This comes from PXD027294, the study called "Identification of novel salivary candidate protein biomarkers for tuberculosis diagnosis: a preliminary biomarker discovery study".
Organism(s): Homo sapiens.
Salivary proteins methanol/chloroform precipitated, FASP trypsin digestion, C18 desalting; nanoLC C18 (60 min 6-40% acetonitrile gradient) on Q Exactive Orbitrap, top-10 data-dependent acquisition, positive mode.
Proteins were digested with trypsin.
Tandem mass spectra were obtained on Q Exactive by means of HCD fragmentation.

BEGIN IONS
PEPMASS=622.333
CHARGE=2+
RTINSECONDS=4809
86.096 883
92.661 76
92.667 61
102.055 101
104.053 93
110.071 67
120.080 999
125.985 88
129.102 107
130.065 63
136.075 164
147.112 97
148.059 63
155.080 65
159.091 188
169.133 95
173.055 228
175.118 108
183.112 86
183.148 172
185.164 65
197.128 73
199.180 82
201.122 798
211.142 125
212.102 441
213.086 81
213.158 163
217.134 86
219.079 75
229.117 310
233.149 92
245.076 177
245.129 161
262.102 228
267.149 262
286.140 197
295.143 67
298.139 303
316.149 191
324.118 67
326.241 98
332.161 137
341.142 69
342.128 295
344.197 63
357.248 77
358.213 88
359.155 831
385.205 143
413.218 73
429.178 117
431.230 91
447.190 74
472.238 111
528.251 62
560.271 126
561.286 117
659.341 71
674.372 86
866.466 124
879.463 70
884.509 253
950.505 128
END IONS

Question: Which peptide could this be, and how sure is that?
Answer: DLSMIVLLPNE
How sure: 99%

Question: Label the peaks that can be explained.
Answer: imm L/I at 86.096, y3 at 359.155, a2 at 201.122, int(PN) at 212.102, b2 at 229.117, b3-18 at 298.139, y3-17 at 342.128, y2 at 262.102, b3 at 316.149, y2-17 at 245.076, int(LP-28) at 183.148, int(IV) at 213.158, int(MI) at 245.129, int(LSM) at 332.161, b5 at 560.271, int(LP) at 211.142, b4-18 at 429.178, y4 at 472.238, imm E at 102.055, int(IVL) at 326.241, imm M at 104.053, int(SMIV) at 431.230, int(MI-28) at 217.134, int(SM) at 219.079, b4 at 447.190, b6 at 659.341, y3-18 at 341.142, int(IV-28) at 185.164, int(MIV) at 344.197, y1 at 148.059

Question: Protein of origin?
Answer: Serpin B3 (SERPINB3, P29508), residues 240 to 250 (other genes whose proteins hold it: 1).

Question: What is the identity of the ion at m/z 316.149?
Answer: m/z 316.149 corresponds to b3, i.e. the first 3 residues (DLS), charge 1+.

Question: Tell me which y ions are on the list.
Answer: y1, y2, y3 and y4.

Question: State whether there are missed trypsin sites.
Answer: None present.